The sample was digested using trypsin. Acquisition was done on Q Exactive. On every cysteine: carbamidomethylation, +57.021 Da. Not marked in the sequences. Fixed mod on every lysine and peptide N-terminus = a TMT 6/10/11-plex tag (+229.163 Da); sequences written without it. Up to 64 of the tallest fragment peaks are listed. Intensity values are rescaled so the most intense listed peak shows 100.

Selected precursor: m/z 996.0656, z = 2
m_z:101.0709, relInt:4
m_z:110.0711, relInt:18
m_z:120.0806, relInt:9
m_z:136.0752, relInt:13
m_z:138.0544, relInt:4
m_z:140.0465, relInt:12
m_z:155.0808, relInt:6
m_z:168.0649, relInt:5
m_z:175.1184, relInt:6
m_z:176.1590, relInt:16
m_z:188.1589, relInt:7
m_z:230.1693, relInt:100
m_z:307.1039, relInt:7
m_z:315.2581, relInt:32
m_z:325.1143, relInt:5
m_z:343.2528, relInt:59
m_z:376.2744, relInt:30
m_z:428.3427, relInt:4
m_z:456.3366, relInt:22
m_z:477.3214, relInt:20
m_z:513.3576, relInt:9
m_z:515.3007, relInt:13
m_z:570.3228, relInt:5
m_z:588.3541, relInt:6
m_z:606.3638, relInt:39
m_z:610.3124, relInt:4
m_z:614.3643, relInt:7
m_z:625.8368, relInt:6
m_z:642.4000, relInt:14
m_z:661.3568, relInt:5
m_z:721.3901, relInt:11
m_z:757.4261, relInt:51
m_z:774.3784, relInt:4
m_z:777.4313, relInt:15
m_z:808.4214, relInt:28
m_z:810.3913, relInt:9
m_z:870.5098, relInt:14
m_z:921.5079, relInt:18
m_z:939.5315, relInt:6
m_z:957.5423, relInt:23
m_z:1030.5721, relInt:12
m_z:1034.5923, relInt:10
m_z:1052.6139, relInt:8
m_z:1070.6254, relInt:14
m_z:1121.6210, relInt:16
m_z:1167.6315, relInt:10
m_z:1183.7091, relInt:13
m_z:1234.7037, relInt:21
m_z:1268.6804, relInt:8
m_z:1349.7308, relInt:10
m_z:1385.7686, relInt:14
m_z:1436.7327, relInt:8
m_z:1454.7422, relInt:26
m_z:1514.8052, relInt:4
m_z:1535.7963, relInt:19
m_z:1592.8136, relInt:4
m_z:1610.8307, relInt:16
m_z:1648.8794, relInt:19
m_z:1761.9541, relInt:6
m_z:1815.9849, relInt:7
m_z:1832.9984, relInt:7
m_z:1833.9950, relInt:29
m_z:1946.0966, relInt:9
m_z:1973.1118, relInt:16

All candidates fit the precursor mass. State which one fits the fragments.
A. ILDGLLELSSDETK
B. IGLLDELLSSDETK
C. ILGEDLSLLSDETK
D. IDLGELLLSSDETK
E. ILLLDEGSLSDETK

Answer: C
Number of matched b and y ions: 13 for A, 14 for B, 23 for C, 14 for D and 14 for E.

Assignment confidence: 99%
Identified fragments:
- 230.1693: whole tag
- 343.2528: b_1
- 757.4261: b_5
- 606.3638: y_3
- 315.2581: a_1
- 376.2744: y_1
- 808.4214: y_5
- 957.5423: b_7
- 456.3366: b_2
- 1234.7037: y_9
- 477.3214: y_2
- 1648.8794: y_13
- 1535.7963: y_12
- 921.5079: y_6
- 1121.6210: y_8
- 1385.7686: b_11
- 870.5098: b_6
- 1070.6254: b_8
- 642.4000: b_4
- 1183.7091: b_9
- 721.3901: y_4
- 1349.7308: y_10
- 1034.5923: y_7
- 513.3576: b_3
- 1052.6139: b_8-H2O
- 939.5315: b_7-H2O
- 588.3541: y_3-H2O
- 1514.8052: b_12
- 428.3427: a_2